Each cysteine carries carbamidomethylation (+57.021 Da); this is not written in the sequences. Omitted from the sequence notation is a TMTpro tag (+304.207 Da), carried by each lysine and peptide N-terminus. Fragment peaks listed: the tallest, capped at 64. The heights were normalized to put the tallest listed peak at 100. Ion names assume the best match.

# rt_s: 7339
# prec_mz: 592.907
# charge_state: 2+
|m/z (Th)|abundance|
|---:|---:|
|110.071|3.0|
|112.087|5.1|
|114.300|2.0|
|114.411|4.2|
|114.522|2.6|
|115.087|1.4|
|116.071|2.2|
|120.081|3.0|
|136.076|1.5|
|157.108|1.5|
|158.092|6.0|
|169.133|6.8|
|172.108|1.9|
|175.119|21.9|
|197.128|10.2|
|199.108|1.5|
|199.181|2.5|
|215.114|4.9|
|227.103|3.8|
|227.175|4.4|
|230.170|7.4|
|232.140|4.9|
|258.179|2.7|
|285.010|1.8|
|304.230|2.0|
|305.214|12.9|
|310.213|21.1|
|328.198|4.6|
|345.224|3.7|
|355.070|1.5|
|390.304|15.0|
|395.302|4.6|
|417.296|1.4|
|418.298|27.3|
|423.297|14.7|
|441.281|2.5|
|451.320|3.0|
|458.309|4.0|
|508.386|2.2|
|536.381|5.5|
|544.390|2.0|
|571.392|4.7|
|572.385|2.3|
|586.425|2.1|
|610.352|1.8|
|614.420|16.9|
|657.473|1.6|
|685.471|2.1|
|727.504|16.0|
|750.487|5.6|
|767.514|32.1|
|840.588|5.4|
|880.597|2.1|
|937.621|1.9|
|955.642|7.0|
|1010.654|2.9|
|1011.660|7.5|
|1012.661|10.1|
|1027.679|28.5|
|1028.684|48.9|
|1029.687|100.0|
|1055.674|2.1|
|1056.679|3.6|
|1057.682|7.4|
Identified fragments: 112.087 = immonium R-NH3, 157.108 = y1-H2O+, 158.092 = y1-NH3+, 175.119 = y1+, 215.114 = y2-NH3+, 232.140 = y2+, 305.214 = tag ion, 310.213 = int(PVL), 328.198 = y3-NH3+, 345.224 = y3+, 390.304 = a1+, 418.298 = b1+, 423.297 = int(PVLL), 441.281 = y4-NH3+, 458.309 = y4+, 536.381 = int(PVLLL), 571.392 = y5+, 586.425 = a3+, 614.420 = b3+, 727.504 = b4+, 750.487 = y7-NH3+, 767.514 = y7+, 840.588 = b5+
Sequence: LPVLLLGR, firm
Molecular formula: C50[13C]7H102N12[15N]2O12 | Monoisotopic mass: 1183.7977 Da | Share of listed intensity explained: 44% | Cleavages seen: 6 of 7 | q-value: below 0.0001 | Source protein: Serine protease HTRA1 (HTRA1, Q92743) | Residues: 262-269 | Species: Homo sapiens | Precursor neutral mass: 1183.799 Da | Residues whose order the peaks leave open: P2-V3

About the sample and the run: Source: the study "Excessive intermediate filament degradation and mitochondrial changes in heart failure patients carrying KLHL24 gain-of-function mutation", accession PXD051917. Species of origin: Homo sapiens. Enzymatic digestion was performed using trypsin. Mass spectrometer: Orbitrap Exploris 480. Fragmentation method: HCD.